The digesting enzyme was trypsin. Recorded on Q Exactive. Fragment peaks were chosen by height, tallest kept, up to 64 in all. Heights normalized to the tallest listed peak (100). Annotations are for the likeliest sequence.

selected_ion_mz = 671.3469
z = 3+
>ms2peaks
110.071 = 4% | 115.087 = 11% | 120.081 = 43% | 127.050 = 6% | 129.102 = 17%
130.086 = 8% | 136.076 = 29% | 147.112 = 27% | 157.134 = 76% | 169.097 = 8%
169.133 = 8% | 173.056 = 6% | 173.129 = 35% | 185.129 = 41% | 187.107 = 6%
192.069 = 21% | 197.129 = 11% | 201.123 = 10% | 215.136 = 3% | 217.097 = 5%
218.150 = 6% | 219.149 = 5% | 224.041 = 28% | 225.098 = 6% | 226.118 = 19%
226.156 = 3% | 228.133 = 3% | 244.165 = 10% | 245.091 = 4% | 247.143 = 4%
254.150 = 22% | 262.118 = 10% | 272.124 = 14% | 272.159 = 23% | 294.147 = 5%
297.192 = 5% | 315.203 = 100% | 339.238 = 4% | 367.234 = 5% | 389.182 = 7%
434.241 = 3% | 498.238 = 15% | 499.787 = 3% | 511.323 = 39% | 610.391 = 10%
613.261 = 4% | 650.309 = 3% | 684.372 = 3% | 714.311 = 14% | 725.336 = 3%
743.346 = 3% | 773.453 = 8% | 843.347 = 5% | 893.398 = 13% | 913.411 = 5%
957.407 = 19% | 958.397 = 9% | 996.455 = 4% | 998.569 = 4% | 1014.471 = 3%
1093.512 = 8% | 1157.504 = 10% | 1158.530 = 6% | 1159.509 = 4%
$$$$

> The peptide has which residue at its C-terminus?
K, that is, lysine.

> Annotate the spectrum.
110.071 immonium H
120.081 immonium F
129.102 y1-H2O
130.086 y1-NH3
136.076 immonium Y
147.112 y1
173.056 b2
201.123 y2-NH3
218.150 y2
272.124 b3
297.192 y6-NH3++
315.203 y3
389.182 internal PQY
499.787 y9++
511.323 y5
610.391 y6
684.372 internal PQYVPV
773.453 y7
913.411 b9
996.455 b10-H2O
998.569 y9
1014.471 b10
1093.512 b11-H2O

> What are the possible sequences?
GDVFVSHGNTPQYVPVPAK (0.99)

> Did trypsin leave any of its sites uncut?
No, none.

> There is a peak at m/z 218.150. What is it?
What appears at m/z 218.150 is y2, namely the last 2 residues (AK), charge 1+.

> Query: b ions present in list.
b2, b3, b9 and b10.